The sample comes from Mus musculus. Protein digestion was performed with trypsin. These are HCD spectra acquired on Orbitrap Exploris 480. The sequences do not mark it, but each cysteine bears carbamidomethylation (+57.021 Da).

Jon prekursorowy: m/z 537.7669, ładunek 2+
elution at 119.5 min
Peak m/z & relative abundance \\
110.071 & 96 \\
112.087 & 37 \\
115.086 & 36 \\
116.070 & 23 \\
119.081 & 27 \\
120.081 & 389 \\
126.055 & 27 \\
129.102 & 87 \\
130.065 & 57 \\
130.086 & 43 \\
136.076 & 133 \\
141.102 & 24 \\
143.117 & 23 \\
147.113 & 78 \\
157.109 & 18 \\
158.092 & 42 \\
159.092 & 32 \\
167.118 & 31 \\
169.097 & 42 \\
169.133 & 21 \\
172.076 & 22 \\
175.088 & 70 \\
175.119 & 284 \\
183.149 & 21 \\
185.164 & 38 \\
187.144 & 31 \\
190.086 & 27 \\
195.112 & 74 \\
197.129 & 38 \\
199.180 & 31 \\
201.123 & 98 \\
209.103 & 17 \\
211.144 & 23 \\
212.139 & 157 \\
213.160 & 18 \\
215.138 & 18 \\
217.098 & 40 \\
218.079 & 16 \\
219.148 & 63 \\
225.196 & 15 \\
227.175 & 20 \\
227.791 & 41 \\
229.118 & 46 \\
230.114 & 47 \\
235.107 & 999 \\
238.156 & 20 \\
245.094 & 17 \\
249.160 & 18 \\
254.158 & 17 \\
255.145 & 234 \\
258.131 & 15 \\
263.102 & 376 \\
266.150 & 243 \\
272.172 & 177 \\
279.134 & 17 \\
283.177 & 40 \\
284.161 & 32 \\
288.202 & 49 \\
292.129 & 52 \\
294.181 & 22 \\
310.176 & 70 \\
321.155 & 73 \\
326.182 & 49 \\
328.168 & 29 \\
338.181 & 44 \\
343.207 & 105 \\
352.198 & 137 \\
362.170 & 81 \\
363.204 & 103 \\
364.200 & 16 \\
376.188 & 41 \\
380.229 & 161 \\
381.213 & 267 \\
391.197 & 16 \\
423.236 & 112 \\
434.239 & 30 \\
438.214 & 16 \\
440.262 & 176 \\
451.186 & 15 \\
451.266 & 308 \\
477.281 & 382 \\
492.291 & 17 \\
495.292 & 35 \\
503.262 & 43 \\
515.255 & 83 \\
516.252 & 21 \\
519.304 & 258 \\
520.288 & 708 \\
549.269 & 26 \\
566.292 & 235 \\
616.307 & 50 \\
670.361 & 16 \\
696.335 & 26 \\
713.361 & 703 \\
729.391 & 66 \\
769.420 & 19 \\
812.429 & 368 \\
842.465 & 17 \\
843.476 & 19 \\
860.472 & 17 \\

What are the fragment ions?
- 175.119: y1 +R
- 338.181: y2 +Y
- 451.266: y3 +I
- 566.292: y4 +D
- 713.361: y5 +F
- 812.429: y6 +V
- 263.102: b2 +DF
- 362.170: b3 +V
- 157.109: y1-H2O
- 158.092: y1-NH3
- 321.155: y2-NH3
- 434.239: y3-NH3
- 549.269: y4-NH3
- 696.335: y5-NH3
- 245.094: b2-H2O
- 235.107: a2
- 201.123: internal DI-CO
- 229.118: internal DI
- 376.188: internal FDI
- 112.087: imm. R-NH3
- 120.081: imm. F
- 136.076: imm. Y

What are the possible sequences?
DFVFDIYR 99%

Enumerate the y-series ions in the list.
y1, y2, y3, y4, y5 and y6.

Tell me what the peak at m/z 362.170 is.
The peak at m/z 362.170 is b3: the first 3 residues (DFV), charge 1+.

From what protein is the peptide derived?
Translation initiation factor eIF2 assembly protein (Cdc123, Q8CII2), residues 229 to 236.

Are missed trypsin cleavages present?
It has none.